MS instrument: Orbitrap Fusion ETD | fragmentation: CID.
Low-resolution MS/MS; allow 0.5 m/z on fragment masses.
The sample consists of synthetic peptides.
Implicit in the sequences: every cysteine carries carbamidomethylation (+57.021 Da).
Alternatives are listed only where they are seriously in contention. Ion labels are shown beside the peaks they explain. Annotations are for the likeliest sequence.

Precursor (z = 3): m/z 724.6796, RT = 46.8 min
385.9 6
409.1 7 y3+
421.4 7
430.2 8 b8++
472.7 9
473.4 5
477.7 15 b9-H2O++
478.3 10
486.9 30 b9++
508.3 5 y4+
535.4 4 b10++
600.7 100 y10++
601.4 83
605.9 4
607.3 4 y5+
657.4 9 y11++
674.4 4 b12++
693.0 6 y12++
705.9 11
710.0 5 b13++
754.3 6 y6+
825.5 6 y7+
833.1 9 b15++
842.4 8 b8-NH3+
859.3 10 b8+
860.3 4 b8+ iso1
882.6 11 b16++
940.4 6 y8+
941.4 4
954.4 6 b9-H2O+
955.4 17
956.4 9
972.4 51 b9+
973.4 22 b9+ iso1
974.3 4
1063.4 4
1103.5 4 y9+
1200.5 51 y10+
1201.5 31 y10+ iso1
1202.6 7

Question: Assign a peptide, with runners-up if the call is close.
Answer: QSGRDEDALPYDAFVVFDK, very high, 99%

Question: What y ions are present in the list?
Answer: y3, y4, y5, y6, y7, y8, y9, y10, y11 and y12.

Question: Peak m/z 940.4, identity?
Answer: You are looking at y8+ at m/z 940.4, which corresponds to the last 8 residues (DAFVVFDK), charge 1+.